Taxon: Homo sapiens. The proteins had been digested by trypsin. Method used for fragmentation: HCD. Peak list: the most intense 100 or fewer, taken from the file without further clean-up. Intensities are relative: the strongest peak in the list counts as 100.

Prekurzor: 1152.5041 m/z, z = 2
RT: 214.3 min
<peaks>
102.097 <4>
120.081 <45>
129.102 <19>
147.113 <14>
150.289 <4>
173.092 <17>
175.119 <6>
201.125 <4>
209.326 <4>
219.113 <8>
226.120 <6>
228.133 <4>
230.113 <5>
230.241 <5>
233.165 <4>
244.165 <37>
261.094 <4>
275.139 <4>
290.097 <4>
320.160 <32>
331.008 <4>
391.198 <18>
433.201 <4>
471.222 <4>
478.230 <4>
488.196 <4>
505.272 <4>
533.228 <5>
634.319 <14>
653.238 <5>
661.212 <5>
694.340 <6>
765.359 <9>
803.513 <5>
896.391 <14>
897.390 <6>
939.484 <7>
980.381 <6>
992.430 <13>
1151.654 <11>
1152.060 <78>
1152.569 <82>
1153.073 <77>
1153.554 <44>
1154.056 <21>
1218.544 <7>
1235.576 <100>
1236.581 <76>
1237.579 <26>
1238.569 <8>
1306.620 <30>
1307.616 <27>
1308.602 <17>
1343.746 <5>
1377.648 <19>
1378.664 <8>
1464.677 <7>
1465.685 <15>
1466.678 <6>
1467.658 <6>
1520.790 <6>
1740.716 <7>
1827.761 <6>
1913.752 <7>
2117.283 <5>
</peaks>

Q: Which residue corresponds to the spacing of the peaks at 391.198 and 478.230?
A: The separation is 87.032, consistent with serine (S) at residue mass 87.032.

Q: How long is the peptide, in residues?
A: The peptide is 21 residues long.

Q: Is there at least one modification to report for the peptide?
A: Yes, it is modified: carbamidomethylation on C8.

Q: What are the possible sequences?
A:
1) TAFASSDC(+57.02)SAAPLEMMENFPK (confidence 0.99)

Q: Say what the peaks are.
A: 120.081: Imm-F | 129.102: y1-H2O | 147.113: y1 | 173.092: b2 | 219.113: int(AF) | 230.113: int(SAA) | 244.165: y2 | 290.097: int(SSD) | 320.160: b3 | 391.198: b4 | 478.230: b5 | 505.272: y4 | 634.319: y5 | 765.359: y6 | 896.391: y7 | 897.390: y7 isotope | 980.381: b10-H2O | 1218.544: y10-NH3 | 1235.576: y10 | 1236.581: y10 isotope | 1237.579: y10 2nd isotope | 1306.620: y11 | 1307.616: y11 isotope | 1377.648: y12 | 1464.677: y13 | 1913.752: b18

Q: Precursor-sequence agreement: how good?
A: From the calculated m/z, 1152.5027, an error of +1.2 ppm follows.

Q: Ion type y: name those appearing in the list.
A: y1, y2, y4, y5, y6, y7, y10, y11, y12 and y13.

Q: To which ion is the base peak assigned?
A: m/z 1235.576 is y10: the last 10 residues (PLEMMENFPK), charge 1+.